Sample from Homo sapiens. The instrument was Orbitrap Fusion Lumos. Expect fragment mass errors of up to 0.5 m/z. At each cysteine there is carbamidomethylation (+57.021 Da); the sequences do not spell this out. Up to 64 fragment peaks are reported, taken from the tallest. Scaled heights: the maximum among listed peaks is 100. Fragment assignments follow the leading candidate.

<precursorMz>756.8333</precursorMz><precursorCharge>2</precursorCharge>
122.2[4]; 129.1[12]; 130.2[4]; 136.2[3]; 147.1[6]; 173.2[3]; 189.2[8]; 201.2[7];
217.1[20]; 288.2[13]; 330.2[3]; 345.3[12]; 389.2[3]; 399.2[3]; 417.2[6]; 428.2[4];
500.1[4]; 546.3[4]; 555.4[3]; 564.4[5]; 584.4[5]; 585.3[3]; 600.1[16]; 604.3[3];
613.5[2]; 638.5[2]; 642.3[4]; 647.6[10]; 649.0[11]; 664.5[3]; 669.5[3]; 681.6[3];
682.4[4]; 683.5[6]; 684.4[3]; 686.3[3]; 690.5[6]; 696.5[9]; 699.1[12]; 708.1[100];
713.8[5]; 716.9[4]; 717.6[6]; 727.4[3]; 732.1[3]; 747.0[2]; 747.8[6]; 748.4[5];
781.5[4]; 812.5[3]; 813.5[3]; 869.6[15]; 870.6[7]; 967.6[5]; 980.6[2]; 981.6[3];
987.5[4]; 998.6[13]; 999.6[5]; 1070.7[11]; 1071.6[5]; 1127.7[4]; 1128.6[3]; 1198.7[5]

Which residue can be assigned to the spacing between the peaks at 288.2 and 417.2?
Gap: 129.0 | Match: glutamate (E) | Residue mass: 129.0

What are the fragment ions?
147.1 → y(1) +K
345.3 → y(3) +PT
682.4 → y(5) +RT(ph)
781.5 → y(6) +V
967.6 → y(8) +GE
613.5 → y(10)++ +EE
649.0 → y(11)++ +A
217.1 → b(2) +SE
288.2 → b(3) +A
417.2 → b(4) +E
546.3 → b(5) +E
987.5 → b(9)
129.1 → y(1)-H2O
428.2 → y(4)-H3PO4
584.4 → y(5)-H3PO4
683.5 → y(6)-H3PO4
812.5 → y(7)-H3PO4
869.6 → y(8)-H3PO4
998.6 → y(9)-H3PO4
1127.7 → y(10)-H3PO4
564.4 → y(10)-H3PO4++
1198.7 → y(11)-H3PO4
600.1 → y(11)-H3PO4++
399.2 → b(4)-H2O
1070.7 → b(10)-H3PO4
189.2 → a(2)
389.2 → a(4)
708.1 → parent-H3PO4++
684.4 → y(6)-H3PO4 iso1
870.6 → y(8)-H3PO4 iso1
999.6 → y(9)-H3PO4 iso1
1071.6 → b(10)-H3PO4 iso1
1128.6 → y(10)-H3PO4 iso1

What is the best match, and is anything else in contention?
SEAEEGEVRT(ph)PTK
Est. probability: 0.90
Not ruled out: DGAAKEIEDS(ph)ELR, 0.05